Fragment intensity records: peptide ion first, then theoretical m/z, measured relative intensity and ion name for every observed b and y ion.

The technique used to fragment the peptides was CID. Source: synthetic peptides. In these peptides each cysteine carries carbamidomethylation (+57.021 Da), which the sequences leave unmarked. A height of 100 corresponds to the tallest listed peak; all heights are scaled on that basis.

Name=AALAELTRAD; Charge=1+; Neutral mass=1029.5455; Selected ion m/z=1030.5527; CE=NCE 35
| M/Z | Intensity | label |
| :--- | :--- | :--- |
| 327.2027 | 2 | b4 |
| 361.1830 | 1 | y3 |
| 456.2453 | 7 | b5 |
| 462.2307 | 2 | y4 |
| 569.3293 | 6 | b6 |
| 575.3148 | 27 | y5 |
| 670.3770 | 5 | b7 |
| 704.3574 | 3 | y6 |
| 775.3945 | 5 | y7 |
| 826.4781 | 100 | b8 |
| 888.4785 | 6 | y8 |
| 897.5153 | 88 | b9 |
| 959.5156 | 3 | y9 |
//

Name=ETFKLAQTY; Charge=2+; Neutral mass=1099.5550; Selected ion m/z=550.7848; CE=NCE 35
| M/Z | Intensity | label |
| :--- | :--- | :--- |
| 182.0812 | 40 | y1 |
| 231.0975 | 5 | b2 |
| 283.1288 | 100 | y2 |
| 310.1761 | 1 | b5(2+) |
| 378.1660 | 2 | b3 |
| 409.7240 | 1 | b7(2+) |
| 411.1874 | 72 | y3 |
| 435.7396 | 5 | y7(2+) |
| 460.2478 | 21 | b8(2+) |
| 482.2245 | 22 | y4 |
| 486.2635 | 1 | y8(2+) |
| 506.2609 | 6 | b4 |
| 595.3086 | 26 | y5 |
| 619.3450 | 9 | b5 |
| 690.3821 | 22 | b6 |
| 723.4036 | 16 | y6 |
| 818.4407 | 47 | b7 |
| 870.4720 | 19 | y7 |
| 919.4883 | 25 | b8 |
| 971.5197 | 1 | y8 |
//

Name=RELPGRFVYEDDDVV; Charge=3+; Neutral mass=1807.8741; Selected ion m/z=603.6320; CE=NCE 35
| M/Z | Intensity | label |
| :--- | :--- | :--- |
| 200.1212 | 1 | b3(2+) |
| 217.1547 | 1 | y2 |
| 277.1583 | 1 | b5(2+) |
| 286.1510 | 1 | b2 |
| 332.1816 | 1 | y3 |
| 355.2088 | 1 | b6(2+) |
| 399.2350 | 1 | b3 |
| 428.7430 | 1 | b7(2+) |
| 447.2086 | 1 | y4 |
| 478.2773 | 2 | b8(2+) |
| 496.2878 | 1 | b4 |
| 553.3093 | 1 | b5 |
| 559.8089 | 2 | b9(2+) |
| 562.2355 | 1 | y5 |
| 624.3302 | 1 | b10(2+) |
| 628.7933 | 1 | y10(2+) |
| 657.3041 | 1 | y11(2+) |
| 681.8437 | 1 | b11(2+) |
| 691.2781 | 1 | y6 |
| 709.4104 | 1 | b6 |
| 739.3572 | 1 | b12(2+) |
| 762.3724 | 1 | y13(2+) |
| 796.8706 | 37 | b13(2+) |
| 846.4048 | 100 | b14(2+) |
| 854.3414 | 1 | y7 |
| 856.4788 | 1 | b7 |
| 953.4099 | 1 | y8 |
| 1100.4783 | 1 | y9 |
//

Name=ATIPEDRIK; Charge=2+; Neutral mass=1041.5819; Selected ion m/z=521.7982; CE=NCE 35
| M/Z | Intensity | label |
| :--- | :--- | :--- |
| 147.1128 | 1 | y1 |
| 173.0921 | 1 | b2 |
| 260.1969 | 1 | y2 |
| 266.1661 | 1 | y4(2+) |
| 286.1761 | 1 | b3 |
| 330.6874 | 1 | y5(2+) |
| 379.2138 | 65 | y6(2+) |
| 383.2289 | 1 | b4 |
| 392.2034 | 1 | b7(2+) |
| 416.2980 | 8 | y3 |
| 435.7558 | 29 | y7(2+) |
| 448.7455 | 1 | b8(2+) |
| 486.2797 | 2 | y8(2+) |
| 531.3250 | 4 | y4 |
| 627.2985 | 2 | b6 |
| 660.3675 | 3 | y5 |
| 757.4203 | 100 | y6 |
| 783.3995 | 1 | b7 |
| 870.5043 | 3 | y7 |
| 896.4836 | 3 | b8 |
| 971.5520 | 1 | y8 |
//

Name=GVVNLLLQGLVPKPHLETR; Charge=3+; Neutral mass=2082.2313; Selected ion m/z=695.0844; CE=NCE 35
| M/Z | Intensity | label |
| :--- | :--- | :--- |
| 256.1656 | 3 | b3 |
| 276.1666 | 8 | y2 |
| 328.1797 | 1 | y5(2+) |
| 370.2085 | 2 | b4 |
| 376.7061 | 3 | y6(2+) |
| 405.2092 | 1 | y3 |
| 440.7536 | 3 | y7(2+) |
| 483.2926 | 11 | b5 |
| 489.2800 | 25 | y8(2+) |
| 518.2933 | 1 | y4 |
| 538.8142 | 48 | y9(2+) |
| 595.3562 | 6 | y10(2+) |
| 596.3766 | 10 | b6 |
| 623.8669 | 37 | y11(2+) |
| 655.3522 | 2 | y5 |
| 666.4241 | 3 | b13(2+) |
| 687.8962 | 22 | y12(2+) |
| 709.4607 | 3 | b7 |
| 744.4383 | 81 | y13(2+) |
| 752.4050 | 14 | y6 |
| 800.9803 | 100 | y14(2+) |
| 837.5193 | 7 | b8 |
| 857.5223 | 26 | y15(2+) |
| 880.4999 | 1 | y7 |
| 894.5407 | 3 | b9 |
| 904.5433 | 16 | b17(2+) |
| 914.5438 | 70 | y16(2+) |
| 955.0671 | 1 | b18(2+) |
| 964.0780 | 35 | y17(2+) |
| 977.5527 | 6 | y8 |
| 1007.6248 | 14 | b10 |
| 1013.6122 | 1 | y18(2+) |
| 1076.6211 | 1 | y9 |
| 1106.6932 | 11 | b11 |
| 1203.7460 | 1 | b12 |
| 1331.8409 | 1 | b13 |
| 1374.7852 | 1 | y12 |
//

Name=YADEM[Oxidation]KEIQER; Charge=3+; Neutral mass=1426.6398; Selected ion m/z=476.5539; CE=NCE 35
| M/Z | Intensity | label |
| :--- | :--- | :--- |
| 175.1190 | 1 | y1 |
| 216.6137 | 1 | y3(2+) |
| 235.1077 | 10 | b2 |
| 273.1557 | 1 | y4(2+) |
| 304.1616 | 2 | y2 |
| 337.6770 | 1 | y5(2+) |
| 350.1347 | 3 | b3 |
| 377.6574 | 1 | b6(2+) |
| 401.7245 | 2 | y6(2+) |
| 432.2201 | 9 | y3 |
| 442.1787 | 3 | b7(2+) |
| 498.7208 | 2 | b8(2+) |
| 539.7635 | 4 | y8(2+) |
| 545.3042 | 5 | y4 |
| 562.7501 | 1 | b9(2+) |
| 597.2770 | 100 | y9(2+) |
| 626.2126 | 1 | b5 |
| 627.2714 | 1 | b10(2+) |
| 632.7955 | 21 | y10(2+) |
| 674.3468 | 3 | y5 |
| 754.3076 | 1 | b6 |
| 802.4418 | 1 | y6 |
| 883.3502 | 1 | b7 |
| 996.4343 | 1 | b8 |
| 1078.5198 | 1 | y8 |
| 1124.4928 | 1 | b9 |
//

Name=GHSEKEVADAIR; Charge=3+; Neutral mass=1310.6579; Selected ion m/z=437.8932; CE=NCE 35
| M/Z | Intensity | label |
| :--- | :--- | :--- |
| 175.1190 | 6 | y1 |
| 180.1237 | 1 | y3(2+) |
| 195.0876 | 42 | b2 |
| 237.6372 | 1 | y4(2+) |
| 270.1323 | 3 | b5(2+) |
| 273.1557 | 4 | y5(2+) |
| 282.1197 | 6 | b3 |
| 288.2030 | 8 | y2 |
| 322.6899 | 5 | y6(2+) |
| 334.6536 | 11 | b6(2+) |
| 359.2401 | 32 | y3 |
| 384.1878 | 26 | b7(2+) |
| 387.2112 | 2 | y7(2+) |
| 411.1623 | 9 | b4 |
| 419.7063 | 18 | b8(2+) |
| 451.2587 | 10 | y8(2+) |
| 474.2671 | 63 | y4 |
| 477.2198 | 10 | b9(2+) |
| 512.7383 | 5 | b10(2+) |
| 515.7800 | 15 | y9(2+) |
| 539.2573 | 10 | b5 |
| 545.3042 | 80 | y5 |
| 559.2960 | 100 | y10(2+) |
| 569.2804 | 1 | b11(2+) |
| 627.8255 | 1 | y11(2+) |
| 644.3726 | 24 | y6 |
| 668.2998 | 6 | b6 |
| 767.3682 | 3 | b7 |
| 773.4152 | 9 | y7 |
| 838.4053 | 1 | b8 |
| 901.5101 | 1 | y8 |
| 953.4323 | 1 | b9 |
| 1024.4694 | 1 | b10 |
| 1030.5527 | 1 | y9 |
//

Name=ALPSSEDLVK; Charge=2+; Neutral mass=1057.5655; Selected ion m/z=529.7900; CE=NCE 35
| M/Z | Intensity | label |
| :--- | :--- | :--- |
| 185.1284 | 2 | b2 |
| 246.1812 | 1 | y2 |
| 282.1812 | 1 | b3 |
| 359.2653 | 1 | y3 |
| 369.2133 | 1 | b4 |
| 389.2031 | 1 | y7(2+) |
| 437.7295 | 100 | y8(2+) |
| 456.2453 | 1 | b5 |
| 474.2922 | 1 | y4 |
| 494.2715 | 1 | y9(2+) |
| 585.2878 | 1 | b6 |
| 603.3348 | 1 | y5 |
| 690.3668 | 1 | y6 |
| 700.3148 | 1 | b7 |
| 777.3989 | 1 | y7 |
| 813.3989 | 1 | b8 |
| 874.4517 | 16 | y8 |
| 912.4673 | 1 | b9 |
//

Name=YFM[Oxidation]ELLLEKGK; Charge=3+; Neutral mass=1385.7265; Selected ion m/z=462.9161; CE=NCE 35
| M/Z | Intensity | label |
| :--- | :--- | :--- |
| 147.1128 | 1 | y1 |
| 166.6183 | 1 | y3(2+) |
| 204.1343 | 2 | y2 |
| 231.1396 | 1 | y4(2+) |
| 287.6816 | 9 | y5(2+) |
| 311.1390 | 7 | b2 |
| 332.2292 | 5 | y3 |
| 344.2236 | 5 | y6(2+) |
| 400.7657 | 5 | y7(2+) |
| 458.1744 | 1 | b3 |
| 461.2718 | 1 | y4 |
| 465.2870 | 1 | y8(2+) |
| 538.8046 | 54 | y9(2+) |
| 574.3559 | 100 | y5 |
| 587.2170 | 7 | b4 |
| 592.3070 | 1 | b9(2+) |
| 612.3389 | 30 | y10(2+) |
| 620.8177 | 1 | b10(2+) |
| 687.4399 | 6 | y6 |
| 700.3011 | 13 | b5 |
| 800.5240 | 2 | y7 |
| 813.3851 | 7 | b6 |
| 926.4692 | 1 | b7 |
| 929.5666 | 1 | y8 |
| 1055.5118 | 1 | b8 |
| 1076.6021 | 1 | y9 |
//

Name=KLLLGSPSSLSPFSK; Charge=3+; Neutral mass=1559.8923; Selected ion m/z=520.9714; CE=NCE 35
| M/Z | Intensity | label |
| :--- | :--- | :--- |
| 147.1128 | 1 | y1 |
| 234.1448 | 2 | y2 |
| 239.6366 | 5 | y4(2+) |
| 242.1863 | 1 | b2 |
| 263.1916 | 1 | b5(2+) |
| 283.1526 | 9 | y5(2+) |
| 306.7076 | 2 | b6(2+) |
| 355.2340 | 10 | b7(2+) |
| 355.2704 | 10 | b3 |
| 381.2133 | 3 | y3 |
| 383.2107 | 15 | y7(2+) |
| 398.7500 | 17 | b8(2+) |
| 442.2660 | 8 | b9(2+) |
| 468.3544 | 21 | b4 |
| 475.2531 | 20 | y9(2+) |
| 478.2660 | 47 | y4 |
| 498.8080 | 2 | b10(2+) |
| 525.3759 | 7 | b5 |
| 542.3240 | 30 | b11(2+) |
| 547.2798 | 12 | y11(2+) |
| 565.2980 | 100 | y5 |
| 590.8505 | 1 | b12(2+) |
| 603.8219 | 6 | y12(2+) |
| 612.4079 | 40 | b6 |
| 660.3639 | 3 | y13(2+) |
| 664.3846 | 3 | b13(2+) |
| 678.3821 | 25 | y6 |
| 707.9006 | 23 | b14(2+) |
| 709.4607 | 2 | b7 |
| 765.4141 | 17 | y7 |
| 796.4927 | 13 | b8 |
| 852.4462 | 5 | y8 |
| 883.5247 | 10 | b9 |
| 949.4989 | 1 | y9 |
| 996.6088 | 3 | b10 |
| 1036.5310 | 1 | y10 |
| 1083.6409 | 1 | b11 |
| 1093.5524 | 1 | y11 |
//

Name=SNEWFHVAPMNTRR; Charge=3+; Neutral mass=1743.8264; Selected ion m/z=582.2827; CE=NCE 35
| M/Z | Intensity | label |
| :--- | :--- | :--- |
| 166.1137 | 1 | y2(2+) |
| 175.1190 | 2 | y1 |
| 202.0822 | 9 | b2 |
| 331.1248 | 12 | b3 |
| 331.2201 | 12 | y2 |
| 339.1792 | 2 | y5(2+) |
| 387.7056 | 15 | y6(2+) |
| 401.1694 | 2 | b6(2+) |
| 423.2242 | 27 | y7(2+) |
| 432.2677 | 1 | y3 |
| 450.7036 | 2 | b7(2+) |
| 472.7584 | 39 | y8(2+) |
| 486.2221 | 3 | b8(2+) |
| 517.2042 | 11 | b4 |
| 534.7485 | 2 | b9(2+) |
| 541.2878 | 79 | y9(2+) |
| 546.3107 | 10 | y4 |
| 600.2687 | 2 | b10(2+) |
| 614.8220 | 95 | y10(2+) |
| 657.2902 | 2 | b11(2+) |
| 664.2725 | 8 | b5 |
| 677.3511 | 2 | y5 |
| 707.8141 | 100 | b12(2+) |
| 707.8617 | 100 | y11(2+) |
| 772.3830 | 71 | y12(2+) |
| 774.4039 | 4 | y6 |
| 785.8646 | 5 | b13(2+) |
| 801.3315 | 6 | b6 |
| 829.4044 | 9 | y13(2+) |
| 845.4410 | 2 | y7 |
| 900.3999 | 4 | b7 |
| 944.5095 | 1 | y8 |
| 971.4370 | 2 | b8 |
| 1199.5303 | 1 | b10 |
//

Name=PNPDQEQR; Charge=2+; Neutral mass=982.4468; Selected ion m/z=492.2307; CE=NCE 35
| M/Z | Intensity | label |
| :--- | :--- | :--- |
| 212.1030 | 39 | b2 |
| 280.6430 | 1 | y4(2+) |
| 303.1775 | 12 | y2 |
| 386.6828 | 17 | y6(2+) |
| 424.1827 | 2 | b4 |
| 432.2201 | 8 | y3 |
| 443.7043 | 7 | y7(2+) |
| 560.2787 | 5 | y4 |
| 675.3057 | 3 | y5 |
| 681.2839 | 6 | b6 |
| 772.3584 | 100 | y6 |
| 809.3424 | 5 | b7 |
| 886.4013 | 8 | y7 |
//

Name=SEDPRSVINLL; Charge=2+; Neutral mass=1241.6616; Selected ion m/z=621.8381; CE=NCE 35
| M/Z | Intensity | label |
| :--- | :--- | :--- |
| 217.0819 | 3 | b2 |
| 245.1860 | 8 | y2 |
| 293.1350 | 1 | b5(2+) |
| 332.1089 | 7 | b3 |
| 359.2289 | 5 | y3 |
| 386.1852 | 1 | b7(2+) |
| 429.1616 | 1 | b4 |
| 456.2873 | 3 | y8(2+) |
| 472.3130 | 8 | y4 |
| 499.7487 | 30 | b9(2+) |
| 513.8007 | 4 | y9(2+) |
| 556.2908 | 100 | b10(2+) |
| 571.3813 | 4 | y5 |
| 578.3220 | 5 | y10(2+) |
| 585.2627 | 8 | b5 |
| 658.4134 | 1 | y6 |
| 672.2947 | 3 | b6 |
| 771.3632 | 7 | b7 |
| 814.5145 | 1 | y7 |
| 884.4472 | 18 | b8 |
| 911.5673 | 10 | y8 |
| 998.4902 | 28 | b9 |
| 1026.5942 | 4 | y9 |
| 1111.5742 | 4 | b10 |
| 1155.6368 | 1 | y10 |
//